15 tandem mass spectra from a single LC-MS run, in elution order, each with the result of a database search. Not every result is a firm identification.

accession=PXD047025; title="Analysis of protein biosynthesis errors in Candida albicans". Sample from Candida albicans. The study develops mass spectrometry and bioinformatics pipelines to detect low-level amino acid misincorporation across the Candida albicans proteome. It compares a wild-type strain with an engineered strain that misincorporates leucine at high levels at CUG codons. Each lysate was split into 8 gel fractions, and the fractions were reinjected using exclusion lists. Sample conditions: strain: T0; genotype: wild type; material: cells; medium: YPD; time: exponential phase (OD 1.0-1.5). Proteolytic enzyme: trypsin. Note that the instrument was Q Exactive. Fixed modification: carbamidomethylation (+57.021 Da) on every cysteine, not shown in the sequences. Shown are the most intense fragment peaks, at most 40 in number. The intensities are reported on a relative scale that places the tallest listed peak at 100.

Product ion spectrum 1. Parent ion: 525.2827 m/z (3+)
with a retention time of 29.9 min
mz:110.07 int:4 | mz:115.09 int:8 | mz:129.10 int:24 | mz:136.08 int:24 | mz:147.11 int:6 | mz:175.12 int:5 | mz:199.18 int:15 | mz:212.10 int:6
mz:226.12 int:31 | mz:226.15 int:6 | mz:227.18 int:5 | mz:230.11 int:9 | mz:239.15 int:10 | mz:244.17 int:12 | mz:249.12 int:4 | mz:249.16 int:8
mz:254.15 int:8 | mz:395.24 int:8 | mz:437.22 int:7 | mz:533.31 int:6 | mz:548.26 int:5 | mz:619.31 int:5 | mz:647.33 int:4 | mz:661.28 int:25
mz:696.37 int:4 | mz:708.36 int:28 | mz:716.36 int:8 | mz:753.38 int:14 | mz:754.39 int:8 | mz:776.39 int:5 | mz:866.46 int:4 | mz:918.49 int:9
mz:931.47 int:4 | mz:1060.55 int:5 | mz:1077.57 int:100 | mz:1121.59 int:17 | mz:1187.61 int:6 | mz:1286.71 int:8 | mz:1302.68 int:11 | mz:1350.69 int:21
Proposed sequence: GTIPQPNIGYGSNKK
Confidence: 99%
Modified residues: none
Error: +0.2 ppm
Intensity explained: 58%
Bonds covered: 7 of 14
Identified fragments: {"129.10": "y(1)-H2O", "136.08": "imm(Y)", "147.11": "y(1)", "212.10": "internal-PN", "226.12": "internal-PQ", "244.17": "a(3)", "254.15": "b(3)-H2O", "533.31": "y(5)", "696.37": "y(6)", "708.36": "b(7)", "753.38": "y(7)", "866.46": "y(8)", "1060.55": "y(10)-NH3", "1077.57": "y(10)", "1187.61": "y(11)-H2O", "1302.68": "y(12)"}

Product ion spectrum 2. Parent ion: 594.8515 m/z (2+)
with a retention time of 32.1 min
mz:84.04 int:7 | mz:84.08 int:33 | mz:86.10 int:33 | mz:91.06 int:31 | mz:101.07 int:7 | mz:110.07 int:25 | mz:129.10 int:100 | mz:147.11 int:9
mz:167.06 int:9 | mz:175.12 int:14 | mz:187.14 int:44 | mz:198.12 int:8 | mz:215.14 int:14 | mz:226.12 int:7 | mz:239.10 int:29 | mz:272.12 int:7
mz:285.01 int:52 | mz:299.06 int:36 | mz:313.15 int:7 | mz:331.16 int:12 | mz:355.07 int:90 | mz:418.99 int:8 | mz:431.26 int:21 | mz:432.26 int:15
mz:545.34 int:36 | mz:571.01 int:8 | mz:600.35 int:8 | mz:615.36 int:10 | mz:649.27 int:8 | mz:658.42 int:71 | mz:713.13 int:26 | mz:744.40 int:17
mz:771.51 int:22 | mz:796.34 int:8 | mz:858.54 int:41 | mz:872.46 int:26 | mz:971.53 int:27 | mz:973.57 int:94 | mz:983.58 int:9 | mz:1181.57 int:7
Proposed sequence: SKDSIILASVR
Confidence: 99%
Modified residues: none
Error: +0.9 ppm
Intensity explained: 37%
Bonds covered: 7 of 10
Identified fragments: {"84.08": "imm(K-NH3)", "86.10": "imm(L/I)", "175.12": "y(1)", "198.12": "b(2)-H2O", "313.15": "b(3)-H2O", "331.16": "b(3)", "432.26": "y(4)", "545.34": "y(5)", "658.42": "y(6)", "771.51": "y(7)", "858.54": "y(8)", "973.57": "y(9)"}
Another precursor seems to contribute: TIVQENNVLR/2 at m/z 593.33, with b(2) 215.14, y(5) 615.36, y(6) 744.40, y(7) 872.46, y(8) 971.53

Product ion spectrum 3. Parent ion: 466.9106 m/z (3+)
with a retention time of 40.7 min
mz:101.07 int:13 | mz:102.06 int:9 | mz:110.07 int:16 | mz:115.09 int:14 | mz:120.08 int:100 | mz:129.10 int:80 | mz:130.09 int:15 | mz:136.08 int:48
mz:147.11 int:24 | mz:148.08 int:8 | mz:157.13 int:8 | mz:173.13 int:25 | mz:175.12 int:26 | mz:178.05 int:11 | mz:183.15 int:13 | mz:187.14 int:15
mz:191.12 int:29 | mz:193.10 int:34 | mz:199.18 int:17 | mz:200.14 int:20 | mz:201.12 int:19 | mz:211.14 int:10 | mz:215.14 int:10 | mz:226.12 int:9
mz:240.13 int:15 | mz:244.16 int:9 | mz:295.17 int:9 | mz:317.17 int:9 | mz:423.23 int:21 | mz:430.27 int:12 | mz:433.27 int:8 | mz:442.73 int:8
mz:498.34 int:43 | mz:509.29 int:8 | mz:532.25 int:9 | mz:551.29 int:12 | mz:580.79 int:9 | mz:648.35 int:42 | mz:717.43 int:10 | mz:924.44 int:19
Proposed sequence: AFQKEFPQFTR
Confidence: 90%
Modified residues: none
Error: +0.6 ppm
Intensity explained: 31%
Bonds covered: 4 of 10
Identified fragments: {"101.07": "imm(Q)", "102.06": "imm(E)", "120.08": "imm(F)", "175.12": "y(1)", "191.12": "a(2)", "423.23": "y(3)", "551.29": "y(4)", "648.35": "y(5)"}

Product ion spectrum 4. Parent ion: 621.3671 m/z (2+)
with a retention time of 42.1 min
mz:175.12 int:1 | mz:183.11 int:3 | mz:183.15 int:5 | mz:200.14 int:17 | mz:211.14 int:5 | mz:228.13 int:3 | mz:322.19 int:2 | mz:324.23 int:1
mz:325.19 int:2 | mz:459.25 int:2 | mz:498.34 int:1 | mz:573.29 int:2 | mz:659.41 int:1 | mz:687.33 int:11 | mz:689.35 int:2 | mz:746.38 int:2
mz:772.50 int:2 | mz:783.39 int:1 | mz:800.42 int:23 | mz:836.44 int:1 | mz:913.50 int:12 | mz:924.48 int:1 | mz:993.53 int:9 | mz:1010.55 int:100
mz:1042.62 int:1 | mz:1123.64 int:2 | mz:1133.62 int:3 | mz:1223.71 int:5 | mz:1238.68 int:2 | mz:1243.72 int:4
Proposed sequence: QAAAQLAIQSLK
Confidence: 90%
Modified residues: none
Error: +4.6 ppm
Intensity explained: 2%
Bonds covered: 3 of 11
Identified fragments: {"659.41": "y(6)", "772.50": "y(7)", "1042.62": "y(10)"}

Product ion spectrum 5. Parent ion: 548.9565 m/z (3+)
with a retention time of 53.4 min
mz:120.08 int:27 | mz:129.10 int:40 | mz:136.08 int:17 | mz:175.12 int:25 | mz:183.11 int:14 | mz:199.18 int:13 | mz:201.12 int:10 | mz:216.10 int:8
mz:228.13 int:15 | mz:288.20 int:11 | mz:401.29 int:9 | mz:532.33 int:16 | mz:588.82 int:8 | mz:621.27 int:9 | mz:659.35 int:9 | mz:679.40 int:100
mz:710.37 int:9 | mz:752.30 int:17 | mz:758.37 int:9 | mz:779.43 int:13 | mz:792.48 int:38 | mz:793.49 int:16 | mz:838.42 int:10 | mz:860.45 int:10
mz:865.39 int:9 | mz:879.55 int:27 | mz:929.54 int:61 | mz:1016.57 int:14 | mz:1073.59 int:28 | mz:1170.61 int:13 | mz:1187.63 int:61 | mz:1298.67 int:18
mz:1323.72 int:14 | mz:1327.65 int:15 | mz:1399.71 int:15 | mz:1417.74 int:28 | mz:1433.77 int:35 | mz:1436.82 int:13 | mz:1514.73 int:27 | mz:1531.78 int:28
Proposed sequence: INTENGSHIFMILR
Confidence: 99%
Modified residues: none
Error: +1.4 ppm
Intensity explained: 63%
Bonds covered: 12 of 13
Identified fragments: {"120.08": "imm(F)", "175.12": "y(1)", "216.10": "internal-NT", "228.13": "b(2)", "288.20": "y(2)", "401.29": "y(3)", "532.33": "y(4)", "679.40": "y(5)", "792.48": "y(6)", "929.54": "y(7)", "1016.57": "y(8)", "1073.59": "y(9)", "1170.61": "y(10)-NH3", "1187.63": "y(10)", "1298.67": "y(11)-H2O", "1399.71": "y(12)-H2O", "1417.74": "y(12)", "1514.73": "y(13)-NH3", "1531.78": "y(13)"}
Another precursor seems to contribute: RYDDAMIIYNIEK/3 at m/z 548.61, with b(5) 621.27, b(6) 752.30, y(6) 779.43, b(7) 865.39

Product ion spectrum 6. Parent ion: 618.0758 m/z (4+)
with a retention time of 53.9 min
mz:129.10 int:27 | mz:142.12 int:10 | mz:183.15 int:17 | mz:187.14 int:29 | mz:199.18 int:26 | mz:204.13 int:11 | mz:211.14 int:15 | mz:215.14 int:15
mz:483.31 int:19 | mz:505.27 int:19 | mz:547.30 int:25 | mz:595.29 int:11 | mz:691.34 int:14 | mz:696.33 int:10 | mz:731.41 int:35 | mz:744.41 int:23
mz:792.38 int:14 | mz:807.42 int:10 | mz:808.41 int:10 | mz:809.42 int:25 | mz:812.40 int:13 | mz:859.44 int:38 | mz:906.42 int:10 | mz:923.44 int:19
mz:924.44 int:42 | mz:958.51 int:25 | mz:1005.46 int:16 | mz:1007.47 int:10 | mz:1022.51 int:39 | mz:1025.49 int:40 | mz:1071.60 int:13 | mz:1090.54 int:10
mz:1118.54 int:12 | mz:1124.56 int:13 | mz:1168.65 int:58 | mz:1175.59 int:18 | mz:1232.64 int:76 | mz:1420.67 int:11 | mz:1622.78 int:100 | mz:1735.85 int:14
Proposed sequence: ITTEQHVLTDVPLVDNFPM[Oxidation]RK
Confidence: 90%
Modified residues: oxidation on M19
Error: +0.3 ppm
Intensity explained: 48%
Bonds covered: 7 of 20
Identified fragments: {"129.10": "y(1)-H2O", "187.14": "a(2)", "215.14": "b(2)", "483.31": "y(4)-CH4SO", "547.30": "y(4)", "744.41": "y(6)-CH4SO", "792.38": "b(7)-NH3", "808.41": "y(6)", "809.42": "b(7)", "859.44": "y(7)-CH4SO", "923.44": "y(7)", "958.51": "y(8)-CH4SO", "1022.51": "y(8)", "1071.60": "y(9)-CH4SO", "1168.65": "y(10)-CH4SO", "1232.64": "y(10)"}

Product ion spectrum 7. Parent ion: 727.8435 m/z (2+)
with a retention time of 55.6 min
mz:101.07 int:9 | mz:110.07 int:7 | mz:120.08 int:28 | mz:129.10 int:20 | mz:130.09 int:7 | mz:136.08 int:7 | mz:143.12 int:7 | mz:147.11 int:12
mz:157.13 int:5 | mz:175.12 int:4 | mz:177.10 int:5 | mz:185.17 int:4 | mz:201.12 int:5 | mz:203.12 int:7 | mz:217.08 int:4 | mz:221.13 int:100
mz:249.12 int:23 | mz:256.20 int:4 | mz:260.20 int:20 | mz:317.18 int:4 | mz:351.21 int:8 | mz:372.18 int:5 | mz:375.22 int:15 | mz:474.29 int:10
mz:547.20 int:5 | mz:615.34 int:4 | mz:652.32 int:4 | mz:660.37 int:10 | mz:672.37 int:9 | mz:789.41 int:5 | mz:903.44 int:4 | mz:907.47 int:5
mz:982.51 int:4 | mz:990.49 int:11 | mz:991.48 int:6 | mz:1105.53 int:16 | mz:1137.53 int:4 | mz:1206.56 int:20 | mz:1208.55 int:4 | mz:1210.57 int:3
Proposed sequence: TFTDSNEWVDLK
Confidence: 99%
Modified residues: none
Error: -0.1 ppm
Intensity explained: 70%
Bonds covered: 10 of 11
Identified fragments: {"120.08": "imm(F)", "129.10": "y(1)-H2O", "130.09": "y(1)-NH3", "147.11": "y(1)", "217.08": "internal-TD", "221.13": "a(2)", "249.12": "b(2)", "260.20": "y(2)", "375.22": "y(3)", "474.29": "y(4)", "660.37": "y(5)", "789.41": "y(6)", "903.44": "y(7)", "990.49": "y(8)", "1105.53": "y(9)", "1206.56": "y(10)"}

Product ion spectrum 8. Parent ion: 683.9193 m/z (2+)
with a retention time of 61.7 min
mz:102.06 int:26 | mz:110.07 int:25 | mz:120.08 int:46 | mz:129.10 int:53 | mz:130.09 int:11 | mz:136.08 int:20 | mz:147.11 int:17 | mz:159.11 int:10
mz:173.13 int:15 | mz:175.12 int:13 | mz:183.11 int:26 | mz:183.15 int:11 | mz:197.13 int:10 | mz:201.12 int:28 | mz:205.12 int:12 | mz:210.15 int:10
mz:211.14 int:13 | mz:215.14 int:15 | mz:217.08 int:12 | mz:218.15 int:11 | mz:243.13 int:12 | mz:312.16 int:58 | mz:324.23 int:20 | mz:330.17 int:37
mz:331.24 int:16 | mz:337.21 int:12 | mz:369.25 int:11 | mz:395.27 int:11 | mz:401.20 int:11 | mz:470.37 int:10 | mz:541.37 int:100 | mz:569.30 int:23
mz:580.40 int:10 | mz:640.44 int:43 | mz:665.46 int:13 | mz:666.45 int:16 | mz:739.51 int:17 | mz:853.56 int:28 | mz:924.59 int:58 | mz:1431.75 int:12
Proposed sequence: LSEIANVVPIIAK
Confidence: 99%
Modified residues: none
Error: +0.7 ppm
Intensity explained: 73%
Bonds covered: 10 of 12
Identified fragments: {"102.06": "imm(E)", "129.10": "y(1)-H2O", "130.09": "y(1)-NH3", "147.11": "y(1)", "173.13": "a(2)", "183.11": "b(2)-H2O", "183.15": "internal-PI-CO", "197.13": "internal-VP", "201.12": "b(2)", "211.14": "internal-PI", "215.14": "internal-EI-CO", "217.08": "internal-SE", "218.15": "y(2)", "243.13": "internal-EI", "312.16": "b(3)-H2O", "324.23": "internal-PII", "330.17": "b(3)", "331.24": "y(3)", "395.27": "internal-PIIA", "401.20": "internal-SEIA", "541.37": "y(5)", "640.44": "y(6)", "739.51": "y(7)", "853.56": "y(8)", "924.59": "y(9)"}

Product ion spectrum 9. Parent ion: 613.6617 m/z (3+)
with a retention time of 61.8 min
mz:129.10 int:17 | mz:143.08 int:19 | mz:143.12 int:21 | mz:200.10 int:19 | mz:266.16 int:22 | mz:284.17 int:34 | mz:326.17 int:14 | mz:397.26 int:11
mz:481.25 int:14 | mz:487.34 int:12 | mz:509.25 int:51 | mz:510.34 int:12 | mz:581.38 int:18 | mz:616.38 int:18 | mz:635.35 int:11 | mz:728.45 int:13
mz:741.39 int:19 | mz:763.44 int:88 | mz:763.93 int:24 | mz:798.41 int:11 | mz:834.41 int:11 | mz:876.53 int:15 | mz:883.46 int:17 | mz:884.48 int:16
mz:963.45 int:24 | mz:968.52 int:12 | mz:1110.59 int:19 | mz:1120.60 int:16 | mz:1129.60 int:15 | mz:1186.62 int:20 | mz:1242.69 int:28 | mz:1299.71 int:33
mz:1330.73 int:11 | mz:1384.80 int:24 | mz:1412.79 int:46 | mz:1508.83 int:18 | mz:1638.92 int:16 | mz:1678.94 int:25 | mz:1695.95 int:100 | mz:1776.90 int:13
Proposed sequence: HSGNIPLDEIFEIARK
Confidence: 90%
Modified residues: none
Error: -2.9 ppm
Intensity explained: 31%
Bonds covered: 7 of 15
Identified fragments: {"129.10": "y(1)-H2O", "326.17": "internal-PLD", "481.25": "a(5)", "487.34": "y(4)", "509.25": "b(5)", "616.38": "y(5)", "763.44": "y(6)", "834.41": "b(8)", "876.53": "y(7)", "963.45": "b(9)", "1120.60": "y(9)", "1330.73": "y(11)"}
Another precursor seems to contribute: AAGLADRLDLNFALIHK/3 at m/z 613.35, with b(2) 143.08, b(3) 200.10, y(2) 284.17, y(3) 397.26, y(4) 510.34, y(5) 581.38, y(6) 728.45, b(9) 883.46, b(11) 1110.59, y(15) 1695.95

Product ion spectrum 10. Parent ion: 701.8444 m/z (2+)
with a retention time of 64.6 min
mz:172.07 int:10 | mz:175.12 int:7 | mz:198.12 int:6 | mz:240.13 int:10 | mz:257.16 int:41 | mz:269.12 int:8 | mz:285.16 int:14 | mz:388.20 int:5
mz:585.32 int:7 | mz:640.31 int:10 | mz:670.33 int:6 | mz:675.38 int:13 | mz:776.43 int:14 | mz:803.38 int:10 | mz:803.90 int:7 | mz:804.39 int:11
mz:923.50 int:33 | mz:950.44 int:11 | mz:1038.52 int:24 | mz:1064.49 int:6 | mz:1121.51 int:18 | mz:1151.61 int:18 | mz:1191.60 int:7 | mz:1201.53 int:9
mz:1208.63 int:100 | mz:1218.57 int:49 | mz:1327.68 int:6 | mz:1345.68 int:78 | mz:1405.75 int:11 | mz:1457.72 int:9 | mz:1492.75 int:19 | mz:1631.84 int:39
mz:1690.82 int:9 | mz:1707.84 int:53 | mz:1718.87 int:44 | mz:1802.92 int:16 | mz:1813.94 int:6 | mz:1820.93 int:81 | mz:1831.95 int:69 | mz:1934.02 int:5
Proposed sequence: LAPGNFYSMFQK
Confidence: 90%
Modified residues: none
Error: -0.6 ppm
Intensity explained: 17%
Bonds covered: 6 of 11
Identified fragments: {"257.16": "y(2)-H2O", "640.31": "y(5)", "803.38": "y(6)", "950.44": "y(7)", "1064.49": "y(8)", "1121.51": "y(9)", "1201.53": "y(10)-NH3", "1218.57": "y(10)"}

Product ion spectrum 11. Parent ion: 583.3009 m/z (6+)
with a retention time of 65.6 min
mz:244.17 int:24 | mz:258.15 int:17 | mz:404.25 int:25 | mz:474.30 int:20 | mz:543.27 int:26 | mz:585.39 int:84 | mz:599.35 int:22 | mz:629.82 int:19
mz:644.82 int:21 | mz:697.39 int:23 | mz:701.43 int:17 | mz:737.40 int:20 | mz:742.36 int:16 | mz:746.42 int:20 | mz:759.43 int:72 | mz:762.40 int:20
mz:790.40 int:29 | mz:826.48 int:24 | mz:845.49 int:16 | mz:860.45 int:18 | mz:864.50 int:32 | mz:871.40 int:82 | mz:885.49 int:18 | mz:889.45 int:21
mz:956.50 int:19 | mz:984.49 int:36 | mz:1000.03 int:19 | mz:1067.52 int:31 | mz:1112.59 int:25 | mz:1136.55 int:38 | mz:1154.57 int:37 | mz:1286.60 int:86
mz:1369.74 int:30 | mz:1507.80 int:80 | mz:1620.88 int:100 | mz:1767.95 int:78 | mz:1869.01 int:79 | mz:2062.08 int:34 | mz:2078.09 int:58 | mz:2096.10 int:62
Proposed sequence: M[Oxidation]DKLTHEITSNIEEDHTKLIEEINQIKEK
Confidence: 90%
Modified residues: oxidation on M1
Error: +0.2 ppm
Intensity explained: 40%
Bonds covered: 8 of 28
Identified fragments: {"258.15": "y(2)-H2O", "404.25": "y(3)", "543.27": "b(9)^2", "742.36": "b(6)", "759.43": "y(6)", "871.40": "b(7)", "956.50": "a(8)", "984.49": "b(8)", "1067.52": "b(9)-H2O", "1112.59": "y(9)-H2O", "1154.57": "b(10)-H2O", "1286.60": "b(11)", "2078.09": "y(17)-H2O", "2096.10": "y(17)"}

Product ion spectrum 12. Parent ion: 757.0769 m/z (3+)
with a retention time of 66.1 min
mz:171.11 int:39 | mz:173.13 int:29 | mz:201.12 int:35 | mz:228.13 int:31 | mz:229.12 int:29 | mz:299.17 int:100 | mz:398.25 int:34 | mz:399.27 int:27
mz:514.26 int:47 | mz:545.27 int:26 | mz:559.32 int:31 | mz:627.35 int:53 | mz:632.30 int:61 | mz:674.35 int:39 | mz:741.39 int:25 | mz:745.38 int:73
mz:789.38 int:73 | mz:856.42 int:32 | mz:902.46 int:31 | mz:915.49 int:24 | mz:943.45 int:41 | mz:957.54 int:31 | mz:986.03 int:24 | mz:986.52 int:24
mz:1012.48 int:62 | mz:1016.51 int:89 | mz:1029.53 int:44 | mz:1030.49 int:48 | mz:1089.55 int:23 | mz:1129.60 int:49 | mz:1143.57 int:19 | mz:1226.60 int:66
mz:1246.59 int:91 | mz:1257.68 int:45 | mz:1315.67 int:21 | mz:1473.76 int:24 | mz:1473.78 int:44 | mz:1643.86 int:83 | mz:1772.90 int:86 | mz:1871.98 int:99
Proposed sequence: GIQVVEGLSEKLNIDDLNNAK
Confidence: 90%
Modified residues: none
Error: +5.6 ppm
Intensity explained: 51%
Bonds covered: 13 of 20
Identified fragments: {"171.11": "b(2)", "201.12": "y(2)-NH3", "228.13": "internal-QV", "229.12": "internal-VE", "299.17": "b(3)", "398.25": "b(4)", "559.32": "y(5)", "674.35": "y(6)", "789.38": "y(7)", "902.46": "y(8)", "986.03": "y(18)^2", "1016.51": "y(9)", "1129.60": "y(10)", "1257.68": "y(11)", "1473.76": "y(13)", "1643.86": "y(15)", "1772.90": "y(16)", "1871.98": "y(17)"}

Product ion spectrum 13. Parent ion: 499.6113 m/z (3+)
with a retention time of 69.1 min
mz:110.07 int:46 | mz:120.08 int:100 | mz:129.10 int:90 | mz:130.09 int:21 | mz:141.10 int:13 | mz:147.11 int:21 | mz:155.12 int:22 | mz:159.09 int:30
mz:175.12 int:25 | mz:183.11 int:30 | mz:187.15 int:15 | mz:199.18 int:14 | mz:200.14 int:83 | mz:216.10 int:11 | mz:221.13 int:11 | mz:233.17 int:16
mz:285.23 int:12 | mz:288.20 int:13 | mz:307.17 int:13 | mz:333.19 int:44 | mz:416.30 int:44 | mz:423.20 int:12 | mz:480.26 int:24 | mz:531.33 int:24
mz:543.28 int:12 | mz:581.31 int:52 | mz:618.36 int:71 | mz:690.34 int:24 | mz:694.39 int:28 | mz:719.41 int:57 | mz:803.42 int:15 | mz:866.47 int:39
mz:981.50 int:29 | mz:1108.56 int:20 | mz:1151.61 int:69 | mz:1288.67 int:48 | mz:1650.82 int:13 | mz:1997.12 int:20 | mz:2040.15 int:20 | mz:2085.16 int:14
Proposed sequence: IFKDEGLLTFWK
Confidence: 99%
Modified residues: none
Error: +3.0 ppm
Intensity explained: 38%
Bonds covered: 7 of 11
Identified fragments: {"120.08": "imm(F)", "129.10": "y(1)-H2O", "130.09": "y(1)-NH3", "147.11": "y(1)", "159.09": "imm(W)", "233.17": "a(2)", "333.19": "y(2)", "480.26": "y(3)", "581.31": "y(4)", "690.34": "b(6)", "694.39": "y(5)", "803.42": "b(7)", "1108.56": "y(9)"}
Another precursor seems to contribute: NLLTNFHGLDFTSDKLR/4 at m/z 498.51, with y(1) 175.12, y(2) 288.20, y(3) 416.30, y(4) 531.33, y(5) 618.36, y(6) 719.41, y(7) 866.47, y(8) 981.50, y(10) 1151.61, y(11) 1288.67, y(14) 1650.82

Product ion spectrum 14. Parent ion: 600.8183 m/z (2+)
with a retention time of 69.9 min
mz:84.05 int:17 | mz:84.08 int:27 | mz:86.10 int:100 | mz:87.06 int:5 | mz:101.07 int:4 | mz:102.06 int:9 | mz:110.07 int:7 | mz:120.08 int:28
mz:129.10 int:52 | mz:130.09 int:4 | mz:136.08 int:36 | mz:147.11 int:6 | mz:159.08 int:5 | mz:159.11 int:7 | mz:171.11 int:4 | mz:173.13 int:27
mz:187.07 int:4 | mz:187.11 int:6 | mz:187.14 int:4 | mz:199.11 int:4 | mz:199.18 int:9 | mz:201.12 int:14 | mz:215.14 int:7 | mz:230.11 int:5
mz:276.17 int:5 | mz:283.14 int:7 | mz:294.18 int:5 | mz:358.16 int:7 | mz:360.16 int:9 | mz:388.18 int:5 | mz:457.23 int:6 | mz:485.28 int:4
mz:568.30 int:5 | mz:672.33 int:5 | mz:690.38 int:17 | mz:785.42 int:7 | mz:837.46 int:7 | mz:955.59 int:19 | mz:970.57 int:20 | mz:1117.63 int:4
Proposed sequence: SLYFPDFIAK
Confidence: 90%
Modified residues: none
Error: -0.5 ppm
Intensity explained: 63%
Bonds covered: 4 of 9
Identified fragments: {"84.08": "imm(K-NH3)", "86.10": "imm(L/I)", "120.08": "imm(F)", "129.10": "y(1)-H2O", "130.09": "y(1)-NH3", "136.08": "imm(Y)", "147.11": "y(1)", "173.13": "a(2)", "201.12": "b(2)", "360.16": "internal-FPD", "690.38": "y(6)", "837.46": "y(7)"}

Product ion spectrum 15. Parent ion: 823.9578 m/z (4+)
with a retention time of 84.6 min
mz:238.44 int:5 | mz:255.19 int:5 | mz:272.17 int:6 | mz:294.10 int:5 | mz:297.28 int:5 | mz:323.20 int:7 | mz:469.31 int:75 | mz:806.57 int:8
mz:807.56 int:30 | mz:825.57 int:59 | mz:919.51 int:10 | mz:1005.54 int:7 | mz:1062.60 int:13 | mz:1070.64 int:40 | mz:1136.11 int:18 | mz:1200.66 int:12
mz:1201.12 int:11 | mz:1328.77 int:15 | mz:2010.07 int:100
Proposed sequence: TIIATPILAEFLGDYSFIEKPIEYVPPKK
Confidence: 60%
Also possible: other [40%]
Identified fragments: {"469.31": "y(4)", "919.51": "y(15)^2", "1005.54": "y(17)^2", "1070.64": "y(9)", "2010.07": "y(17)"}